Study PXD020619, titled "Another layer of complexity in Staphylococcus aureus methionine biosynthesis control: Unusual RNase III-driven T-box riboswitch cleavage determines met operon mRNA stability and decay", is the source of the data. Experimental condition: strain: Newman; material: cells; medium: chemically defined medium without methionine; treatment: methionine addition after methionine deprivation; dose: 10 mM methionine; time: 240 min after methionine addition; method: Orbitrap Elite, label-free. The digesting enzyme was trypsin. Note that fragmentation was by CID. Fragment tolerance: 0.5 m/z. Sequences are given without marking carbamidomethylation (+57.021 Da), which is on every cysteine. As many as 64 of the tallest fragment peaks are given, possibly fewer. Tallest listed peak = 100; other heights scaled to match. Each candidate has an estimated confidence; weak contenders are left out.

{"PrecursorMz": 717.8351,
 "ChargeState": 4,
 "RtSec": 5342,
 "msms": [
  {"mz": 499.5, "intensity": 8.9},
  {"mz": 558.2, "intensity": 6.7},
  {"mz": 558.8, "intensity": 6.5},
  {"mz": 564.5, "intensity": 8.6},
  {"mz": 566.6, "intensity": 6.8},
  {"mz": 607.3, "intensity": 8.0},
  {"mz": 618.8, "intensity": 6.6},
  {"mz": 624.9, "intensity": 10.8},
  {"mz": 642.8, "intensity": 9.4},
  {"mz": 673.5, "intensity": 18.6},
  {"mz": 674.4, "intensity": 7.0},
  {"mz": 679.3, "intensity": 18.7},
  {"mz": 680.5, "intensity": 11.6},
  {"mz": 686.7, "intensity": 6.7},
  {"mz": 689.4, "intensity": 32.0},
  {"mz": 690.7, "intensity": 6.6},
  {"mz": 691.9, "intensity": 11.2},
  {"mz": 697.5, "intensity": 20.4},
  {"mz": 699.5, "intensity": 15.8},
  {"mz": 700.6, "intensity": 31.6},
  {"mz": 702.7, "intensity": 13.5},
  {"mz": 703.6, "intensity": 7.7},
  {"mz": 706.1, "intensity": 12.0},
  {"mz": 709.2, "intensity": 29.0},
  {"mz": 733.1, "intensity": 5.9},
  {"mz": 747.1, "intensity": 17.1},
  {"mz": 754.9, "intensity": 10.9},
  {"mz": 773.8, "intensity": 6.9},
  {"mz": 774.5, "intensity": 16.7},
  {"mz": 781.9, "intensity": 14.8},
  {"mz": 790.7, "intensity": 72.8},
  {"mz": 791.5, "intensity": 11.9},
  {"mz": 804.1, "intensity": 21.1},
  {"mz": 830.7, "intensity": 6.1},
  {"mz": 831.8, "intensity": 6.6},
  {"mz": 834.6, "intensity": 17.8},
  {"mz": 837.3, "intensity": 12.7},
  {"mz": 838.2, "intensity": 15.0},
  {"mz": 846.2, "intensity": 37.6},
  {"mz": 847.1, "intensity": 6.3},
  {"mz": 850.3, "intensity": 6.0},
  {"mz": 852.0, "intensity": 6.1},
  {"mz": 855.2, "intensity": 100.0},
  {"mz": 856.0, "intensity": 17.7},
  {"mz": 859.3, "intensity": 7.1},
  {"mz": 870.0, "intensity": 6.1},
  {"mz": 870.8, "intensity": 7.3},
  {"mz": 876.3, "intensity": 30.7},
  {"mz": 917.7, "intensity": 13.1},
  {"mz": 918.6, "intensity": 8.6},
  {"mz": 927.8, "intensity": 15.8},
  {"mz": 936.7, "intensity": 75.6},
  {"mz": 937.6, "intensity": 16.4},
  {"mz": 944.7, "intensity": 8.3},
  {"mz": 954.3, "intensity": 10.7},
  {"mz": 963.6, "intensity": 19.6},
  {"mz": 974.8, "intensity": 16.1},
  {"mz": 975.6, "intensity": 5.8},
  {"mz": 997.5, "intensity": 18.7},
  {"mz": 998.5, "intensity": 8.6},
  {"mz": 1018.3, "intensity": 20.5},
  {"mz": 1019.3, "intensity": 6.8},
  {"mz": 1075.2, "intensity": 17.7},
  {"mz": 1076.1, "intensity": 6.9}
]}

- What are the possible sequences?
  DKDTFLNYYESVDKDNFTNQHFK
Probability correct: 99%

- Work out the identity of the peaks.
  499.5 b8 2+
607.3 b5
624.9 y15 3+
673.5 y5
674.4 y5 M+1
697.5 y11 2+
747.1 y12 2+
774.5 y6
790.7 y13 2+
804.1 y19 3+
834.6 b7
846.2 y14-H2O 2+
855.2 y14 2+
917.7 b15 2+
936.7 y15 2+
974.8 b16 2+
997.5 b8
998.5 b8 M+1
1018.3 y16 2+
1075.2 y17 2+

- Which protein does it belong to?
  DNA primase (dnaG, O05338), residues 483 to 505; the same sequence is also encoded elsewhere (other genes: 3).